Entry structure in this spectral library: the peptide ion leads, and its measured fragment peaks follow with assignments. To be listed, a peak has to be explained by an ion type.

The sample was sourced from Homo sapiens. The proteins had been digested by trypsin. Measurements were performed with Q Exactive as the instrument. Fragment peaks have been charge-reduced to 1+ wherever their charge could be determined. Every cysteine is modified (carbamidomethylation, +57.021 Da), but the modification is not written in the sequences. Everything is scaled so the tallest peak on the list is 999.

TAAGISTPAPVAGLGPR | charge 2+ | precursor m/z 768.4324
145.098 79 a2
173.094 142 b2
175.120 126 y1
226.120 56 b3-H2O
244.132 55 b3
283.143 65 b4-H2O
301.154 196 b4
766.465 168 y8
934.555 999 y10
1035.603 157 y11
1122.636 610 y12
Certainty: firm, 99%

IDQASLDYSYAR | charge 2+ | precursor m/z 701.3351
136.077 999 imm. Y
158.094 88 y1-NH3
175.120 409 y1
201.125 122 a2
229.117 126 b2
659.321 402 y5
774.344 176 y6
887.430 164 y7
974.464 388 y8
1045.502 248 y9
Certainty: firm, 99%

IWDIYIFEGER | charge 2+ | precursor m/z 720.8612
120.082 231 imm. F
136.077 249 imm. Y
158.094 66 y1-NH3
159.093 335 imm. W
175.120 511 y1
201.125 88 internal-DI-CO
229.120 61 internal-DI
249.162 107 internal-IY-CO
261.161 70 internal-IF
272.178 313 a2
277.156 148 internal-IY
300.172 202 b2
302.115 285 internal-WD
344.159 78 y3-NH3
361.186 266 y3
392.184 153 internal-DIY
415.201 446 b3
637.299 300 y5
750.384 357 y6
913.448 737 y7
1026.532 376 y8
1141.560 999 y9
Certainty: firm, 99%

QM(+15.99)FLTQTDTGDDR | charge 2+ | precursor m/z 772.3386
120.082 402 imm. F
175.120 539 y1
258.092 174 b2-H2O
259.076 739 b2-NH3
276.104 228 b2
290.148 752 y2
405.162 110 b3-H2O
406.146 503 b3-NH3
563.245 788 y5
678.268 149 y6
779.321 460 y7
890.359 213 y8-NH3
907.381 299 y8
990.414 133 y9-H2O
1008.430 999 y9
1121.515 346 y10
1268.584 604 y11
Certainty: firm, 99%